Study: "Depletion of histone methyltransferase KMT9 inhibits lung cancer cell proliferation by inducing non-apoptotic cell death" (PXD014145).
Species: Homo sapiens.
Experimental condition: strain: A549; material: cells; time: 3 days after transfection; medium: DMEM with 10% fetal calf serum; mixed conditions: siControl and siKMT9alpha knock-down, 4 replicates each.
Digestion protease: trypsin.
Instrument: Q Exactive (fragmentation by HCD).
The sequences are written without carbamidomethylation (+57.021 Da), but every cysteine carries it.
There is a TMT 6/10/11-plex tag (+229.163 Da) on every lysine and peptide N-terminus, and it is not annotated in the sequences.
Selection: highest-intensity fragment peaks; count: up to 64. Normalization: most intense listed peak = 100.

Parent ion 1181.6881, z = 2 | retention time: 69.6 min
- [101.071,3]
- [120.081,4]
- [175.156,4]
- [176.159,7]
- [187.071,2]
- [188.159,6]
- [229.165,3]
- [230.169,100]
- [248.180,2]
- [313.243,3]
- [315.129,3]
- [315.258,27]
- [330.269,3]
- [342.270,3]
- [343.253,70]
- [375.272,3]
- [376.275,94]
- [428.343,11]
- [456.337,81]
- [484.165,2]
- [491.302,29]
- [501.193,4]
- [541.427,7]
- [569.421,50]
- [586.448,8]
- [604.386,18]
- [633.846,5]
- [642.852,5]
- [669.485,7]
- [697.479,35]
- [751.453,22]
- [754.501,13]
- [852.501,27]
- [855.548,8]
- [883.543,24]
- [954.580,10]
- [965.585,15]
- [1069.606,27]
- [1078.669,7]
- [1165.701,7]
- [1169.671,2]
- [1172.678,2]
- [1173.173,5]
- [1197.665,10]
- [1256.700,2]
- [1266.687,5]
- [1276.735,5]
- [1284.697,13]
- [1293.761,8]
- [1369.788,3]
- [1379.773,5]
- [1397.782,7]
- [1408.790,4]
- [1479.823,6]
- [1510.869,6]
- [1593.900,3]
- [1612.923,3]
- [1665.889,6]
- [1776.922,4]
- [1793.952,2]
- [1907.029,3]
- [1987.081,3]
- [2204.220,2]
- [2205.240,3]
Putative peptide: LLLQGEADQSLLTFIDK (near certain, 99%)
Modifications: only the fixed ones; Calculated monoisotopic mass: 2361.3561 Da; Cleavages seen: 16 of 16; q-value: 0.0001; Protein: DNA-dependent protein kinase catalytic subunit (PRKDC, P78527); Protein positions: 3051-3067; Protein's organism: Homo sapiens; Measured neutral mass: 2361.362 Da; Order not shown by the fragments: none
Peak identities:
230.169  cleaved tag
376.275  y1
456.337  b2
343.253  b1
569.421  b3
697.479  b4
491.302  y2
1069.606  b8
315.258  a1
852.501  y5
883.543  b6
751.453  y4
604.386  y3
965.585  y6
1284.697  b10
754.501  b5
428.343  a2
954.580  b7
1197.665  b9
1293.761  y9
855.548  a6
1397.782  b11
541.427  a3
1165.701  y8
669.485  a4
1078.669  y7
1510.869  b12
1665.889  y13
1479.823  y11
1266.687  b10-H2O
1173.173  parent-NH3^2
1276.735  y9-NH3
1379.773  b11-H2O
1408.790  y10
120.081  immonium F
1776.922  y14-NH3
315.129  internal QGE
101.071  immonium Q
1593.900  b13-H2O
1907.029  y15
1987.081  b16
1369.788  a11
1256.700  a10
1172.678  parent-H2O^2
1793.952  y14
187.071  internal GE
1169.671  a9